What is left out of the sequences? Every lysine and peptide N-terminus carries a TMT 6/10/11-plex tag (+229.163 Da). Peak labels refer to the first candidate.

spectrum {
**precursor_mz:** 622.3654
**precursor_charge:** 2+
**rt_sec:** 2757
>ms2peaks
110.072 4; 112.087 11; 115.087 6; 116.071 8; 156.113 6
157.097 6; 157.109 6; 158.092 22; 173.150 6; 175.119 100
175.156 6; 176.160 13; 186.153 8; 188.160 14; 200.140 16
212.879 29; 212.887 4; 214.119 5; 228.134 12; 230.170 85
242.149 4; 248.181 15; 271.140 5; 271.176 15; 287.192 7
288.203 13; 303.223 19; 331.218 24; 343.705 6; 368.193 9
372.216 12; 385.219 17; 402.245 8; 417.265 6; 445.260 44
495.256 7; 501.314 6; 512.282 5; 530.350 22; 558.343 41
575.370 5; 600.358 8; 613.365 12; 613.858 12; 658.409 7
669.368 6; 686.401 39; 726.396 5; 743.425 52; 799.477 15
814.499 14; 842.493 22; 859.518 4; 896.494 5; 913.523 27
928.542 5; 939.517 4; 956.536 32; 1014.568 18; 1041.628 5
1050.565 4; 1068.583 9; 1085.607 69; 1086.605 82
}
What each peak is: 112.087 immonium R-17, 157.097 GV internal, 157.109 y1-18, 158.092 y1-17, 175.119 y1, 200.140 NI-28 internal, 214.119 VN internal, 228.134 NI internal, 230.170 whole tag, 242.149 IQ internal, 271.140 GVN internal, 271.176 y2-17, 288.203 y2, 303.223 a1, 331.218 b1, 385.219 y3-17, 402.245 y3, 417.265 a2, 445.260 b2, 501.314 y4, 530.350 a3, 558.343 b3, 613.365 parent-18^2, 613.858 parent-17^2, 658.409 a4, 686.401 b4, 726.396 b5-17, 743.425 b5, 799.477 y7, 814.499 a6, 842.493 b6, 896.494 y8-17, 913.523 y8, 928.542 a7, 939.517 b7-17, 956.536 b7
Ranked matches:
- TNIQGVNLR	confident
PTMs: only the fixed ones | Molecular formula: C50[13C]4H95N16[15N]O16 | Precursor mass error: -6.8 ppm | Share of listed intensity explained: 66% | Cleavages seen: 8 of 8 | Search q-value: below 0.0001 | Protein match: C4a anaphylatoxin (LOC100059239, A0A9L0R7H5) | Protein positions: 125-133 | Protein's organism: Equus caballus | Stretches of unproven order: none

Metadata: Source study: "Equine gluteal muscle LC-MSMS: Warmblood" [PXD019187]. This one is from Equus caballus. Protease used: trypsin. Tandem mass spectra were obtained on Q Exactive HF.